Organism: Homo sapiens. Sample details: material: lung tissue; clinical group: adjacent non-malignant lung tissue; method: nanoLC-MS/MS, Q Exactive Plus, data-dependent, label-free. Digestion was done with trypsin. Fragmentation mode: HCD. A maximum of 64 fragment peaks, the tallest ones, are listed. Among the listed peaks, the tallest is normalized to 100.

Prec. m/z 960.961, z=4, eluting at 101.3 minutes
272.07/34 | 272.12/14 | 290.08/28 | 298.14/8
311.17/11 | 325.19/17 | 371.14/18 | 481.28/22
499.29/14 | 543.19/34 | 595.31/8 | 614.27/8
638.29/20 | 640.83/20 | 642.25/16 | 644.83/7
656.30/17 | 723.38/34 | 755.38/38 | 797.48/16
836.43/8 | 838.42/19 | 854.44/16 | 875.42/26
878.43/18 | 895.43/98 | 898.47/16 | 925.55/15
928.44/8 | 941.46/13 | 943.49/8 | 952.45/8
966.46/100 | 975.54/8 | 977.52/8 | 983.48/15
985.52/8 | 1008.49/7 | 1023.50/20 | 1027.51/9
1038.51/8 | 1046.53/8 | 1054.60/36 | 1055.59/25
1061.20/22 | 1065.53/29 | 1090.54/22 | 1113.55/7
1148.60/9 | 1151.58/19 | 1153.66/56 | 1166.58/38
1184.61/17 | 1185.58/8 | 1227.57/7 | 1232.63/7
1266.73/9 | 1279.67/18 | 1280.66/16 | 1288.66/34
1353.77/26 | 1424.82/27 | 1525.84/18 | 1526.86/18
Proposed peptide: EC(cam)VDGVLGGEDYNHNN(deam)INQWTASIVEQSLTHLVK, unlikely / EC(cam)VDGVLGGEDYNHN(deam)NINQWTASIVEQSLTHLVK, unlikely / EC(cam)VDGVLGGEDYNHNNIN(deam)QWTASIVEQSLTHLVK, unlikely / EC(cam)VDGVLGGEDYNHNNINQWTASIVEQSLTHLVK via the M+1 peak, unlikely
Precursor neutral mass: 3839.815 Da
Fragment matches under the best match:
b2-H2O 272.07
int VDG 272.12
b2 290.08
b3-H2O 371.14
b5-H2O 543.19
b6-H2O 642.25
y7 797.48
y8 925.55
y17^2 977.52
y27^3 1023.50
y9 1054.60
y28^3 1061.20
y20^2 1148.60
y31^3 1151.58
y10 1153.66
y32^3 1184.61
y11 1266.73
y12 1353.77
y13 1424.82
y14 1525.84